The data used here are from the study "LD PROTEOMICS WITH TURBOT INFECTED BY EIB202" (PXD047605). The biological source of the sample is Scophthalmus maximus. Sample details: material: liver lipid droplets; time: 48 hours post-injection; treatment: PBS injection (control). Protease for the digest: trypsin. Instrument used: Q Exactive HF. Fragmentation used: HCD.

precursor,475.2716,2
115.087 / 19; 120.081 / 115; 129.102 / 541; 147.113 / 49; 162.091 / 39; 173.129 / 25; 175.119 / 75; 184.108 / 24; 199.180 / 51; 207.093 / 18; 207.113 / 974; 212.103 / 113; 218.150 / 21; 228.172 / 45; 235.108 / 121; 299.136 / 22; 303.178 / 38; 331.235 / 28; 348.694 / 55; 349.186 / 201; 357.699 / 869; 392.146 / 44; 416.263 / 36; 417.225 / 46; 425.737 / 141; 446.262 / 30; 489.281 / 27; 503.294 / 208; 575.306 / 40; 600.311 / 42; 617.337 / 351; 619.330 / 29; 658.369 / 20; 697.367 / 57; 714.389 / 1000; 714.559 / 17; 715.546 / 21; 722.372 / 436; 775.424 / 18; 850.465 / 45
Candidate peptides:
1) VKFEDLAK (99%)
Calculated monoisotopic mass: 948.5280 Da
Mass error: +0.6 ppm
Bonds covered: 7 of 7
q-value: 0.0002
Precursor neutral mass: 948.529 Da
Identified fragments:
115.087 / 19 ?; 120.081 / 115 Imm-F; 129.102 / 541 y1-H2O; 147.113 / 49 y1; 162.091 / 39 ?; 173.129 / 25 ?; 175.119 / 75 ?; 184.108 / 24 ?; 199.180 / 51 ?; 207.093 / 18 ?; 207.113 / 974 ?; 212.103 / 113 ?; 218.150 / 21 y2; 228.172 / 45 b2; 235.108 / 121 ?; 299.136 / 22 ?; 303.178 / 38 ?; 331.235 / 28 y3; 348.694 / 55 ?; 349.186 / 201 ?; 357.699 / 869 b6-H2O(2+); 392.146 / 44 internal-FED; 416.263 / 36 ?; 417.225 / 46 y7-NH3(2+); 425.737 / 141 y7(2+); 446.262 / 30 y4; 489.281 / 27 ?; 503.294 / 208 ?; 575.306 / 40 y5; 600.311 / 42 ?; 617.337 / 351 ?; 619.330 / 29 ?; 658.369 / 20 ?; 697.367 / 57 ?; 714.389 / 1000 b6-H2O; 714.559 / 17 ?; 715.546 / 21 ?; 722.372 / 436 y6; 775.424 / 18 ?; 850.465 / 45 y7